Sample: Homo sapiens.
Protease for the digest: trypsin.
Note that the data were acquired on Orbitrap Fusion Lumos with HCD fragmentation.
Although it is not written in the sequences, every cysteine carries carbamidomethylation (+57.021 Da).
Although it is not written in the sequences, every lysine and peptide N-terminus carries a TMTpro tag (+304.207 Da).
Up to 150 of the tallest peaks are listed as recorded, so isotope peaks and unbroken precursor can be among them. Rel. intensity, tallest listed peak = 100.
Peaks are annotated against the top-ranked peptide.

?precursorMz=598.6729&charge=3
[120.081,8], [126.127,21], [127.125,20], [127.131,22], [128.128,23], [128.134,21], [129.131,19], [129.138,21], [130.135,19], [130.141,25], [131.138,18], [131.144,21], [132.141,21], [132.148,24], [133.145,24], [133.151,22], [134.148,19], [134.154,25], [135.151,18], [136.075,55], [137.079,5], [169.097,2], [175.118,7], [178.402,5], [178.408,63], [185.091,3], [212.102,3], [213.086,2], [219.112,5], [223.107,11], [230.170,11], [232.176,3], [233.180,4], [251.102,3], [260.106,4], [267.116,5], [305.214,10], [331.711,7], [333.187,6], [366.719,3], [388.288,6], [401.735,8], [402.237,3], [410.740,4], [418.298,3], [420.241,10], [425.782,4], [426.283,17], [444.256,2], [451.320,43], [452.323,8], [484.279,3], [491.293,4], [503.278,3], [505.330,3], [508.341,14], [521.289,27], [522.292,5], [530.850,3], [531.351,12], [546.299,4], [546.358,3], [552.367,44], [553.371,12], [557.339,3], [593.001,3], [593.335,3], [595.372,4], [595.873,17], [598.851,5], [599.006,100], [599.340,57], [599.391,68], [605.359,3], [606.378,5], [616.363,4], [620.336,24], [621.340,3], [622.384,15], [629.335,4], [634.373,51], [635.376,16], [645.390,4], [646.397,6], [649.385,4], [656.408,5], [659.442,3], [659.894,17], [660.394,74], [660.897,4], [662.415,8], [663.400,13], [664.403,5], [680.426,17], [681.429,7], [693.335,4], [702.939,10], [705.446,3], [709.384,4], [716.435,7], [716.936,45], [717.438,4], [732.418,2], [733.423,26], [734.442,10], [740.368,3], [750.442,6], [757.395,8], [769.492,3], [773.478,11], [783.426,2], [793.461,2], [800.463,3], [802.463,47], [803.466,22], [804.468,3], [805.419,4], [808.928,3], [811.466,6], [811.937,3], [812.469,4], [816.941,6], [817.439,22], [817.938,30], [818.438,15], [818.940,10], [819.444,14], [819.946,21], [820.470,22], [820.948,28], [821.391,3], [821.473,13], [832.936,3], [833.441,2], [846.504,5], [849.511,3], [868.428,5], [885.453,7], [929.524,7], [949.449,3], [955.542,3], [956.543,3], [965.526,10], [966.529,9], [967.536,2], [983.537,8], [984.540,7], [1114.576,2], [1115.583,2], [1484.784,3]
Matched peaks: 451.320 y1, 552.367 y2, 680.426 y3, 811.466 y4, 420.241 b1, 521.289 b2, 634.373 b3, 820.470 b5, 983.537 b6, 1114.576 b7, 662.415 y3-H2O, 663.400 y3-NH3, 331.711 y3-H2O++, 793.461 y4-H2O, 503.278 b2-H2O, 616.363 b3-H2O, 802.463 b5-H2O, 965.526 b6-H2O, 606.378 a3, 955.542 a6, 136.075 Y immonium, 305.214 cleaved tag, 126.127 tag reporter, 127.125 tag reporter, 127.131 tag reporter, 128.128 tag reporter, 128.134 tag reporter, 129.131 tag reporter, 129.138 tag reporter, 130.135 tag reporter, 130.141 tag reporter, 131.138 tag reporter, 131.144 tag reporter, 132.141 tag reporter, 132.148 tag reporter, 133.145 tag reporter, 133.151 tag reporter, 134.148 tag reporter, 134.154 tag reporter, 135.151 tag reporter, 137.079 Y immonium 13C, 452.323 y1 13C, 522.292 b2 13C, 553.371 y2 13C, 635.376 b3 13C, 664.403 y3-NH3 13C, 681.429 y3 13C, 803.466 b5-H2O 13C, 804.468 b5-H2O 13C2, 812.469 y4 13C, 821.473 b5 13C, 956.543 a6 13C, 966.529 b6-H2O 13C, 967.536 b6-H2O 13C2, 984.540 b6 13C, 1115.583 b7 13C
Putative peptide: DTLVSYMQTK [high]
Formula: C67[13C]14H134N14[15N]4O24S
Explained intensity: 47%
Cleavages seen: 8 of 9
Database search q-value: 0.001
Species: Homo sapiens
Neutral mass: 1792.997 Da
Residues the ladder does not order: V4-S5